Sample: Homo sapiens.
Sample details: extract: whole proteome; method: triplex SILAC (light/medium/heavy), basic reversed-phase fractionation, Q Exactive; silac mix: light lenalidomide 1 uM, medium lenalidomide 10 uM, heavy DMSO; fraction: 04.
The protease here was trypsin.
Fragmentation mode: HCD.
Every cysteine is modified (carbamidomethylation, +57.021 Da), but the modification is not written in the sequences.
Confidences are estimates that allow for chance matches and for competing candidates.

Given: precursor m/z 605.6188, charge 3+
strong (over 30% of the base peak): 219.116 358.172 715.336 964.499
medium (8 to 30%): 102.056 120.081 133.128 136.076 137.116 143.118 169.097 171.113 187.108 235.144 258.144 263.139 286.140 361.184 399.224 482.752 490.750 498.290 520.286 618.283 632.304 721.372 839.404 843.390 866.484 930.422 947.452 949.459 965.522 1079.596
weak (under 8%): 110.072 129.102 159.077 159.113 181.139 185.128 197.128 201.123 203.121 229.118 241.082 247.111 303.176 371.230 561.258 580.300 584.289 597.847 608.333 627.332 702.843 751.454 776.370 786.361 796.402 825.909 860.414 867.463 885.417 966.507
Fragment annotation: imm. E 102.056 | a2 143.118 | b2 171.113 | a3 258.144 | b3 286.140 | y2 303.176 | y6²⁺ 358.172 | a4 371.230 | b4 399.224 | b5 498.290 | y4 561.258 | y5 618.283 | b6 627.332 | y6 715.336 | y7 786.361 | y8 843.390 | b8 885.417 | y9 930.422
Assignment: AVDLVEEESGAPGEEQR 99%
Mods: none | Molecular formula: C74H119N21O32 | Monoisotopic mass: 1813.8330 Da | Intensity explained: 41% | Bond coverage: 12 of 16 | Species: Homo sapiens | Neutral mass: 1813.835 Da | Order not fixed by the main ion series: A1-V2, Q16-R17